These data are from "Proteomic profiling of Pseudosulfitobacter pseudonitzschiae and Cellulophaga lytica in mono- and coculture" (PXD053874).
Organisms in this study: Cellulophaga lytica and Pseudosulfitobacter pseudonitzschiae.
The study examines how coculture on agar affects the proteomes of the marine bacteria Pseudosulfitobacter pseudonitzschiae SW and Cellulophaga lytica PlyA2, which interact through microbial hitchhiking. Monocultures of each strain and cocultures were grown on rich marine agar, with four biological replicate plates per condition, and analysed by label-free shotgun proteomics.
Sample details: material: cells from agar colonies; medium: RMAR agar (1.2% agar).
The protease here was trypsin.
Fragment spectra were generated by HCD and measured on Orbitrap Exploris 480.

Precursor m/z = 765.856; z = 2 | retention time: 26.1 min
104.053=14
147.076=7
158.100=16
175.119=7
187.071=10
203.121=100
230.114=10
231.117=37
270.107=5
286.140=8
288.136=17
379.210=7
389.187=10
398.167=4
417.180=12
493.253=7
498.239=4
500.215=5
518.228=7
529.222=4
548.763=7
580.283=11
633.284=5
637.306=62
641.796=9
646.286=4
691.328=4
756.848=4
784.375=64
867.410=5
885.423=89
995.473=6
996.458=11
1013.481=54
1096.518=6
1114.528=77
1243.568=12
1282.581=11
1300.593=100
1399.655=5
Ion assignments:
175.119  y1
379.210  y3
493.253  y4
580.283  y5
637.306  y6
784.375  y7
885.423  y8
1013.481  y9
1114.528  y10
1243.568  y11
1300.593  y12
1399.655  y13
231.117  b2
288.136  b3
417.180  b4
518.228  b5
646.286  b6
867.410  y8-H2O
995.473  y9-H2O
996.458  y9-NH3
498.239  y9-H2O^2+
1096.518  y10-H2O
548.763  y10-H2O^2+
1282.581  y12-H2O
641.796  y12-H2O^2+
691.328  y13-H2O^2+
500.215  b5-H2O
203.121  a2
389.187  a4
756.848  precursor-H2O^2+
187.071  GE internal
230.114  TQ internal
286.140  VGE internal
104.053  imm(M)
Proposed peptides:
1. MVGETQTFGSNGFR	almost certain, 99%
Modifications: none; Calculated mass: 1529.6933 Da; Explained intensity: 95%; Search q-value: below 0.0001; Protein match: DUF3127 domain-containing protein (Celly_1000, F0RE67); Taxon: Cellulophaga lytica; Precursor neutral mass: 1529.697 Da; Order not shown by the fragments: G12-F13